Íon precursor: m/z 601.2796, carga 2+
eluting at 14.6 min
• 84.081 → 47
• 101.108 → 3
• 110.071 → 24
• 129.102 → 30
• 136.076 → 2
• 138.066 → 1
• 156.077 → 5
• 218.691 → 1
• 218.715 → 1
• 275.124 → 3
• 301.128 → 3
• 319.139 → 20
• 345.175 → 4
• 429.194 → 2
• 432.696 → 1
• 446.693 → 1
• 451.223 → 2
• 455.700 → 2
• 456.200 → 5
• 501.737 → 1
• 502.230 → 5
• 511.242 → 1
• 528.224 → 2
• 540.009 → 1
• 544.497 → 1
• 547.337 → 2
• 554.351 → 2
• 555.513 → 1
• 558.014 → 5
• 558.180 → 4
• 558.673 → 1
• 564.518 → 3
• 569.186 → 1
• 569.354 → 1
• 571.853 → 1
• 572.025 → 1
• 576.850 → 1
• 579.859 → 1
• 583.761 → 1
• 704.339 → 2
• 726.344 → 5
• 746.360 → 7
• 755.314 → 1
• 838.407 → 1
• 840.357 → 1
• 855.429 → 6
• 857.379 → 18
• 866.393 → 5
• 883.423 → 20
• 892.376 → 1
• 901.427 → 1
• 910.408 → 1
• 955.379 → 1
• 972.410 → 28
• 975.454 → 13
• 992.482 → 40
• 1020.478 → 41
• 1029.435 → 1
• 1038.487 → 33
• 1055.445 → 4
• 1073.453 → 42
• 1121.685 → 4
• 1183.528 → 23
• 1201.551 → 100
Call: KTDMNRHHY (confidence 99%)
Modifications: none | Mass error: -1.0 ppm | Share of listed intensity explained: 74% | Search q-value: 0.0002 | Protein match: Calsyntenin-1 (CLSTN1, O94985) | Protein positions: 410-418 | Order not fixed by the main ion series: N5-R6
Ion assignments: 84.081 [Imm-K-NH3], 101.108 [a1], 110.071 [Imm-H], 136.076 [Imm-Y], 275.124 [int(HH)], 301.128 [y2-H2O], 319.139 [y2], 345.175 [b3], 429.194 [y6++], 456.200 [y3], 501.737 [b8-H2O++], 502.230 [b8-NH3++], 528.224 [y8-H2O++], 726.344 [y5], 746.360 [b6], 840.357 [y6-NH3], 855.429 [a7], 857.379 [y6], 866.393 [b7-NH3], 883.423 [b7], 955.379 [y7-NH3], 972.410 [y7], 992.482 [a8], 1020.478 [b8], 1055.445 [y8-H2O], 1073.453 [y8], 1201.551 [prec]

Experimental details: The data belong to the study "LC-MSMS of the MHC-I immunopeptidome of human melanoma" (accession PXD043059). Organism: Homo sapiens. Sample conditions: extract: MHC class I immunoprecipitated peptides. There was no protease digestion in this experiment. Instrument | orbitrap.